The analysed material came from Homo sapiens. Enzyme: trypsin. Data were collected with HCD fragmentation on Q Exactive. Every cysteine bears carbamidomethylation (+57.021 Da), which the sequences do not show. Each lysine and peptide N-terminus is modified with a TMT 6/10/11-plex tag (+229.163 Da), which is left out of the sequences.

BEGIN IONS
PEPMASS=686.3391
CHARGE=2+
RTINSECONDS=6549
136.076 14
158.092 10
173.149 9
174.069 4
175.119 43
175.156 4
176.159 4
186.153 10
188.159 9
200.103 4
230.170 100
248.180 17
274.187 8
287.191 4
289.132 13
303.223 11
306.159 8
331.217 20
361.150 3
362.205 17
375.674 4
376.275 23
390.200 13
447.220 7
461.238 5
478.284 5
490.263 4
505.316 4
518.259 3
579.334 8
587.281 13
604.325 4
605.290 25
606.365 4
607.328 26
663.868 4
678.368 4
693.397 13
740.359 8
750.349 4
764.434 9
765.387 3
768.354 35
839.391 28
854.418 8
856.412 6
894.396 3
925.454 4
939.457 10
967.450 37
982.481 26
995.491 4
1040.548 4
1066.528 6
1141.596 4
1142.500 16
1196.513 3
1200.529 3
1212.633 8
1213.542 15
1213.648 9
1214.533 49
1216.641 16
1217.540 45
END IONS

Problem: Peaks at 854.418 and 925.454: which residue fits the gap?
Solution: The gap equals 71.036 and corresponds to alanine (A), which has a residue mass of 71.037.

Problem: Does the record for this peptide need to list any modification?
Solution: No.

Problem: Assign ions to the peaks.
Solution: y1 +R (175.119), y2 +M (306.159), y5 +AQV (604.325), y7 +SY (854.418), y8 +A (925.454), y9 +G (982.481), b1 +C (390.200), b2 +G (447.220), b3 +A (518.259), b4 +S (605.290), b5 +Y (768.354), b6 +A (839.391), b7 +Q (967.450), b8 +V (1066.528), y1-17 (158.092), y2-17 (289.132), b4-18 (587.281), b5-18 (750.349), a1 (362.205), a3 (490.263), a5 (740.359), a7 (939.457), immonium Y (136.076), intact tag (230.170)

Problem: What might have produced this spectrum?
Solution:
* CGASYAQVMR | high, 99%